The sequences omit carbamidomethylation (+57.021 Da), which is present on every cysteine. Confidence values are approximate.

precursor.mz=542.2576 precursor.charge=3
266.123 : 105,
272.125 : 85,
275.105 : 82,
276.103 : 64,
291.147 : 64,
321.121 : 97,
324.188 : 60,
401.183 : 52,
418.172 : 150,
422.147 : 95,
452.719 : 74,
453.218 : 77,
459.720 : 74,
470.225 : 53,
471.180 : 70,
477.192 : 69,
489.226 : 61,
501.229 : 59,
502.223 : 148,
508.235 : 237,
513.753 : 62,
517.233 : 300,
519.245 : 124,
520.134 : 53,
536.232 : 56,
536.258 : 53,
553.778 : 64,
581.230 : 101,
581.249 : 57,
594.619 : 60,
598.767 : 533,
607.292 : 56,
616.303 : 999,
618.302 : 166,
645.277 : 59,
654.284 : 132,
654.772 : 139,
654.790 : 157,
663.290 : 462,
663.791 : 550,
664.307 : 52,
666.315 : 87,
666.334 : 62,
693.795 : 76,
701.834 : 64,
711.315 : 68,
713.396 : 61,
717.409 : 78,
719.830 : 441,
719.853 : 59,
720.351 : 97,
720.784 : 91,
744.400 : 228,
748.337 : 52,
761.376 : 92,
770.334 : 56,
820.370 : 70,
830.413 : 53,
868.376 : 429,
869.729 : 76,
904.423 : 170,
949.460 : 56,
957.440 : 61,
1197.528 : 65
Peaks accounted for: [(519.245, "y4"), (616.303, "y5"), (744.400, "y6"), (904.423, "y7"), (452.719, "y7^2"), (517.233, "y8^2"), (598.767, "y9^2"), (663.290, "y10^2"), (719.830, "y11^2"), (501.229, "y4-H2O"), (502.223, "y4-NH3"), (508.235, "y8-H2O^2"), (654.284, "y10-H2O^2"), (654.772, "y10-NH3^2"), (711.315, "y11-NH3^2"), (536.258, "precursor-H2O^3"), (418.172, "int(ECK)"), (581.230, "int(YECK)"), (453.218, "y7^2+i"), (654.790, "y10-H2O^2+i"), (663.791, "y10^2+i")]
Leading candidate: SVIEYECKPNETR (99%)
PTMs: only the fixed ones; Chemical formula: C68H109N19O25S; Intensity explained: 60%; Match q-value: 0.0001; From protein: CB1 cannabinoid receptor-interacting protein 1 (CNRIP1, Q96F85); Measured neutral mass: 1623.751 Da; Peptide ends: one end was not made by the enzyme

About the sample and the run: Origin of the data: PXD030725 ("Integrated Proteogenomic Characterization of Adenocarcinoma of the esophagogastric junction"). Taxon: Homo sapiens. enzyme=trypsin. Spectra from autoflex.